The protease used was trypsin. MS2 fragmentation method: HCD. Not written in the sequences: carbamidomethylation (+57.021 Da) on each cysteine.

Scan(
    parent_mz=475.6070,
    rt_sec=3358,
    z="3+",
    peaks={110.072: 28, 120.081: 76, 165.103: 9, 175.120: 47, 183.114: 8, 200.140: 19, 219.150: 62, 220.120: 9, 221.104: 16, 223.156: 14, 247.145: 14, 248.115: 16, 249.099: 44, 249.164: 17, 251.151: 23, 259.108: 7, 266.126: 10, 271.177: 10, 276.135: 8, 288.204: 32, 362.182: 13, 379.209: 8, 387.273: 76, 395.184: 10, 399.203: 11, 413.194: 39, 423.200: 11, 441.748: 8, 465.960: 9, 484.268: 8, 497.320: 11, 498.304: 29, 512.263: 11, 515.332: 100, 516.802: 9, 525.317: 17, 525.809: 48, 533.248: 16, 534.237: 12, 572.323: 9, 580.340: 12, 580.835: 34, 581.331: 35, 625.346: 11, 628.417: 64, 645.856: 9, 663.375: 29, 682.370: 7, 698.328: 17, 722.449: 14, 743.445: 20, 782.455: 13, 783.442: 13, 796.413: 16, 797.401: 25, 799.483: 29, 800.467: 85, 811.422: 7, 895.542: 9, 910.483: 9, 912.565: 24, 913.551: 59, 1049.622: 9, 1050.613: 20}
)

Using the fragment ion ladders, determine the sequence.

The precursor has m/z 475.6070 and charge 3+, which gives a neutral mass of 1423.799 Da.

y ions read from the C-terminal end; the starting point is water plus a proton (19.018):
y1 175.120: +156.102 = R
y2 288.204: +113.084 = L/I
y3 387.273: +99.069 = V
y4 515.332: +128.059 = Q
y5 628.417: +113.085 = L/I
y6 743.445: +115.028 = possibly D
y7 800.467: +57.022 = G
y8 913.551: +113.084 = L/I
y9 1050.613: +137.062 = H
What remains between the final y ion and the whole peptide (MH+)? 374.19 = an unresolved gap

In the b series, reading runs from the N-terminus and begins at a proton (1.007):
b2 247.145: +246.138 = a mass that would fit F + V
b4 512.263: +265.118 = a mass that would fit H + Q
b5 625.346: +113.083 = L/I
b6 682.370: +57.024 = G
b7 797.401: +115.031 = possibly D
b8 910.483: +113.082 = L/I

The complement of y 1050.613 lies 128.06 from b 247.145: Q

From these steps alone: [246.138]QHLG[115.031]LQVLR. I and L are not distinguished.

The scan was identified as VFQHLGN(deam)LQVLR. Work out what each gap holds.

246.138: VF, 246.137 by calculation
115.031: N(deam), 115.027 by calculation
Calculated mass 1423.794 Da; observed 1423.799 Da.

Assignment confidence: 99%
Fragment assignments: Imm-H = 110.072, Imm-F = 120.081, y1 = 175.120, a2 = 219.150, int. HL-CO = 223.156, b2 = 247.145, int. HL = 251.151, int. QH = 266.126, y2-NH3 = 271.177, int. FQ = 276.135, y2 = 288.204, int. QHL = 379.209, y3 = 387.273, b7²⁺ = 399.203, int. FQH = 413.194, int. HLGN(deam) = 423.200, a4 = 484.268, y4-H2O = 497.320, y4-NH3 = 498.304, b4 = 512.263, y4 = 515.332, y9²⁺ = 525.809, y10-NH3²⁺ = 581.331, b5 = 625.346, y5 = 628.417, y11²⁺ = 663.375, b6 = 682.370, y6 = 743.445, y7-NH3 = 783.442, b7 = 797.401, y7 = 800.467, b8 = 910.483, y8 = 913.551, y9 = 1050.613